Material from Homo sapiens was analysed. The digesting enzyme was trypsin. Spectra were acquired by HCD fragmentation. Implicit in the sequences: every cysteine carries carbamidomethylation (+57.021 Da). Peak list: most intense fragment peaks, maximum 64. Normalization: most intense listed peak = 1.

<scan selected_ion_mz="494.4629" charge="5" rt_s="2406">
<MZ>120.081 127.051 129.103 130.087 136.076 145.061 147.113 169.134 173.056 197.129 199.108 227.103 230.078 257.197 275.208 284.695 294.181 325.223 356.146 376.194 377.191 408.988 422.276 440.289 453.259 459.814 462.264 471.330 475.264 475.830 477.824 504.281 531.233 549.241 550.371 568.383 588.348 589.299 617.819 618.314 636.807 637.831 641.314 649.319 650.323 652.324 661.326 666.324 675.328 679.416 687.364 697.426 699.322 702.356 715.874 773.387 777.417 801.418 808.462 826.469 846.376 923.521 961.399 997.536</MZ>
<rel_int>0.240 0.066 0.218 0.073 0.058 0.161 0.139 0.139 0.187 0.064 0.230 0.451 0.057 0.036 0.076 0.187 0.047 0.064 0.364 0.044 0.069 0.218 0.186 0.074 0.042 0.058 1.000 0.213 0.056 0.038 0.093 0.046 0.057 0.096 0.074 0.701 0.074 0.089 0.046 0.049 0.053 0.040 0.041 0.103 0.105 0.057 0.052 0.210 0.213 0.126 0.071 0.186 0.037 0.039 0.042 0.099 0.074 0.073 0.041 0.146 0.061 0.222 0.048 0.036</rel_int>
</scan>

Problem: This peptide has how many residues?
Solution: The peptide has 22 residues.

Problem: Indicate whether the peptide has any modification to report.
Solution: No modifications to list.

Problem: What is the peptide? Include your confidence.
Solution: DGGYRPAEDKIFPVPEEPPVKK (prob. 0.99)

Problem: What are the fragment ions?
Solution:
- Imm-F, 120.081
- y1-H2O, 129.103
- y1-NH3, 130.087
- Imm-Y, 136.076
- a2, 145.061
- y1, 147.113
- internal-PV-CO, 169.134
- b2, 173.056
- internal-PV, 197.129
- internal-PE-CO, 199.108
- internal-PE, 227.103
- b3, 230.078
- y2-H2O, 257.197
- y2, 275.208
- y5++, 284.695
- internal-PVP, 294.181
- internal-PVK, 325.223
- internal-PEE, 356.146
- internal-GYR, 377.191
- internal-PPVK, 422.276
- y8-H2O++, 453.259
- y8++, 462.264
- y4, 471.330
- internal-DKIF, 504.281
- b5-H2O, 531.233
- b5, 549.241
- y5, 568.383
- internal-PVPEEP, 649.319
- b12-H2O++, 666.324
- b12++, 675.328
- y6-H2O, 679.416
- y6, 697.426
- b7-H2O, 699.322
- b14++, 773.387
- y7-H2O, 808.462
- y7, 826.469
- b8, 846.376
- y8, 923.521
- b9, 961.399

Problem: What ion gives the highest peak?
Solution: m/z 462.264 is labelled y8++, which refers to the last 8 residues (PEEPPVKK), charge 2+.

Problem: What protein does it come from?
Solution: E3 SUMO-protein ligase ZBED1 (ZBED1, O96006), residues 510 to 531.